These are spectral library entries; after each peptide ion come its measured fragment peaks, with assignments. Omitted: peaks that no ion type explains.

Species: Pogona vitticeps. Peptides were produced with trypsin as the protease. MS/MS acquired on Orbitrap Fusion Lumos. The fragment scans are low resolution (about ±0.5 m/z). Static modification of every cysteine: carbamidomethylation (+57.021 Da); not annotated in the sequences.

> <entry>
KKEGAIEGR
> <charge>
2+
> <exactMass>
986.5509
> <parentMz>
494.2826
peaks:
175.22, 4 y1
232.24, 9 y2
240.18, 8 b2-NH3
257.19, 9 b2
361.26, 4 y3
368.24, 5 b3-H2O
386.34, 5 b3
426.32, 4 b4-NH3
430.24, 38 y8 2+
485.61, 48 p-H2O 2+
545.38, 5 y5
602.38, 36 y6
610.43, 3 b6-NH3
713.38, 8 y7-H2O
731.42, 100 y7
756.50, 7 b7
813.55, 4 b8
859.54, 55 y8
END
Est. probability: 0.99

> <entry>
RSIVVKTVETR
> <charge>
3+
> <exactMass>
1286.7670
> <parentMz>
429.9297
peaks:
175.20, 6 y1
259.24, 3 y2-NH3
276.23, 22 y2
329.30, 5 a3
357.24, 17 b3
367.33, 10 y6 2+
383.95, 9 b7-H2O 2+
387.26, 4 y3-H2O
392.87, 13 b7 2+
405.28, 27 y3
424.24, 33 p-H2O 3+
439.34, 2 b4-NH3
442.43, 4 b8 2+
456.34, 51 b4
466.33, 8 y8 2+
504.34, 37 y4
555.42, 56 b5
566.35, 3 y10 2+
587.37, 10 y5-H2O
605.38, 100 y5
683.51, 31 b6
733.47, 31 y6
832.55, 7 y7
END
Est. probability: 0.99